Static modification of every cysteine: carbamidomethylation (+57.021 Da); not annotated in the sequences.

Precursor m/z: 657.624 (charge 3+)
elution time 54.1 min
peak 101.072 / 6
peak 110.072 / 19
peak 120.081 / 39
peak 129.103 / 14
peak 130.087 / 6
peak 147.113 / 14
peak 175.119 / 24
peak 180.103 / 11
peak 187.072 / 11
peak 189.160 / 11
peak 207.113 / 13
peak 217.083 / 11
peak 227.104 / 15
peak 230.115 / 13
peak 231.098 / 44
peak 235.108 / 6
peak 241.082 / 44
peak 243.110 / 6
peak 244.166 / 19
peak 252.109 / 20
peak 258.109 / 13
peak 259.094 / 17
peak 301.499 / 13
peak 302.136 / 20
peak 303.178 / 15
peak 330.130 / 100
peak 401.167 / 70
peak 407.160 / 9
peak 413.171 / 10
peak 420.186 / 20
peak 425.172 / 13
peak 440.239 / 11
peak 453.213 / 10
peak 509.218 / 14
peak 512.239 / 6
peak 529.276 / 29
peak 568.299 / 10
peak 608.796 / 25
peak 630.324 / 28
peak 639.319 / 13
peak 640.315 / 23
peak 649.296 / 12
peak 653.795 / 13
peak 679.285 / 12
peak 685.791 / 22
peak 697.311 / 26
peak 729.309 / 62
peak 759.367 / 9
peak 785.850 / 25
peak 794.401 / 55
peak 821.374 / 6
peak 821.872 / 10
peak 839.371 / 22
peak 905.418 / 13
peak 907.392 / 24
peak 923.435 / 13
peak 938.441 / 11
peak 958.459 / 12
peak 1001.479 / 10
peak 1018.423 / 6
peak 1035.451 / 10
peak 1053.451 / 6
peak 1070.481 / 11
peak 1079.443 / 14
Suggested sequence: [+42.0106]-TDAAISGGGEM[+15.9949]EPEQHQR [very strong]
Mods: acetylation on the N-terminus and oxidation on M11 | Cleavages seen: 12 of 17 | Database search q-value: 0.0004 | Protein's organism: Gallus gallus | Measured neutral mass: 1969.850 Da
Fragment ions:
peak 101.072 / 6 (imm Q)
peak 110.072 / 19 (imm H)
peak 120.081 / 39 (?)
peak 129.103 / 14 (?)
peak 130.087 / 6 (?)
peak 147.113 / 14 (?)
peak 175.119 / 24 (y1+)
peak 180.103 / 11 (?)
peak 187.072 / 11 (DA internal)
peak 189.160 / 11 (?)
peak 207.113 / 13 (?)
peak 217.083 / 11 (?)
peak 227.104 / 15 (EP internal)
peak 230.115 / 13 (EQ-CO internal)
peak 231.098 / 44 (a2+)
peak 235.108 / 6 (?)
peak 241.082 / 44 (b2-H2O+)
peak 243.110 / 6 (?)
peak 244.166 / 19 (?)
peak 252.109 / 20 (?)
peak 258.109 / 13 (EQ internal)
peak 259.094 / 17 (b2+)
peak 301.499 / 13 (?)
peak 302.136 / 20 (a3+)
peak 303.178 / 15 (y2+)
peak 330.130 / 100 (b3+)
peak 401.167 / 70 (b4+)
peak 407.160 / 9 (?)
peak 413.171 / 10 (?)
peak 420.186 / 20 (?)
peak 425.172 / 13 (?)
peak 440.239 / 11 (y3+)
peak 453.213 / 10 (y7-H2O++)
peak 509.218 / 14 (?)
peak 512.239 / 6 (?)
peak 529.276 / 29 (?)
peak 568.299 / 10 (y4+)
peak 608.796 / 25 (?)
peak 630.324 / 28 (?)
peak 639.319 / 13 (?)
peak 640.315 / 23 (?)
peak 649.296 / 12 (?)
peak 653.795 / 13 (y12-CH4SO++)
peak 679.285 / 12 (?)
peak 685.791 / 22 (y12++)
peak 697.311 / 26 (b8-H2O+)
peak 729.309 / 62 (y13++)
peak 759.367 / 9 (?)
peak 785.850 / 25 (y14++)
peak 794.401 / 55 (y6+)
peak 821.374 / 6 (y15++)
peak 821.872 / 10 (y15++ isotope)
peak 839.371 / 22 (?)
peak 905.418 / 13 (y7-H2O+)
peak 907.392 / 24 (?)
peak 923.435 / 13 (y7+)
peak 938.441 / 11 (?)
peak 958.459 / 12 (?)
peak 1001.479 / 10 (?)
peak 1018.423 / 6 (?)
peak 1035.451 / 10 (?)
peak 1053.451 / 6 (y8-NH3+)
peak 1070.481 / 11 (y8+)
peak 1079.443 / 14 (?)

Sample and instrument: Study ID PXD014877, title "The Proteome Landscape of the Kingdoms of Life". Sample conditions: organism: Gallus gallus; fraction: high-pH fraction 7. Enzyme: trypsin. Mass spectrometer Q Exactive, fragmentation HCD.